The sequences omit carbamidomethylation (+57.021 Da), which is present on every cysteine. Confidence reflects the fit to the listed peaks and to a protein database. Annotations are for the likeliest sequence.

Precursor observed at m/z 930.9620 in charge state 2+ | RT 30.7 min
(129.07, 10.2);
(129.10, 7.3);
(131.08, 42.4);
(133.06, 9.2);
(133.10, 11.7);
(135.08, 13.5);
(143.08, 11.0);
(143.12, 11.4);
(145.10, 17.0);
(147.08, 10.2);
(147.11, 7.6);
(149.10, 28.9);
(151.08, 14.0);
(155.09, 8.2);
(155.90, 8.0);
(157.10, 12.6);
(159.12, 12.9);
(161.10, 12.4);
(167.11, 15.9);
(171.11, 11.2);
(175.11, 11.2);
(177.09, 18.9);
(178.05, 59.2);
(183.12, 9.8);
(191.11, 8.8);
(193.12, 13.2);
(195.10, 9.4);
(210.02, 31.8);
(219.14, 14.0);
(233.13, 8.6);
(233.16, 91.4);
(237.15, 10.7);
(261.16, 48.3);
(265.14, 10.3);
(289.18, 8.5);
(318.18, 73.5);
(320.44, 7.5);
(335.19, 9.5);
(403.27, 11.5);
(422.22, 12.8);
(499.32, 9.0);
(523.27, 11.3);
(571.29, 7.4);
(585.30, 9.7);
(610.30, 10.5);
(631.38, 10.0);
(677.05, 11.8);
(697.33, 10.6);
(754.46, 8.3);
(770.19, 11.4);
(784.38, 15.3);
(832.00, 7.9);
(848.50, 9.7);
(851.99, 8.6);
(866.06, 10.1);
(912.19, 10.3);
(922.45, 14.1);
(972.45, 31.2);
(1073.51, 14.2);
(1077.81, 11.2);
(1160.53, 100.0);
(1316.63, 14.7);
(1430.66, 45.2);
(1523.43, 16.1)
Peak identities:
mz,ion
1160.53,y12
233.16,a2
318.18,b3
261.16,b2
1430.66,y15
972.45,y10
784.38,y8
1316.63,y14
1073.51,y11
922.45,precursor-NH3++
422.22,y4
143.12,internal IG-CO
523.27,y5
171.11,internal IG
697.33,y7
610.30,y6
585.30,b6-NH3
335.19,y3
147.11,y1
129.10,y1-H2O
Possible peptides:
1) FIGINGVSTSTSSSTSTSK, 0.99
Modified residues: none
Formula: C77H129N21O32
Calculated monoisotopic mass: 1859.9113 Da
Backbone bonds with an ion: 14 of 18
Protein: Nuclear pore complex protein DDB_G0274915 (DDB_G0274915, Q555D2)
Protein's organism: Dictyostelium discoideum
Peptide ends: one end was not made by the enzyme
Order not shown by the fragments: F1-I2, G6-V7, S10-T11, T17-S18

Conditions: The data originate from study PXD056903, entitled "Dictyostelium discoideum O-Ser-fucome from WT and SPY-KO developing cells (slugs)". Species of origin: Dictyostelium discoideum. Recorded for this sample: strain: AX3; genotype: wild type; treatment: immunoprecipitation with anti-O-Ser-fucose antibody; extract: anti-FOS immunoprecipitate. The proteins underwent trypsin digestion. Precursors were fragmented using HCD; instrument: Q Exactive Plus.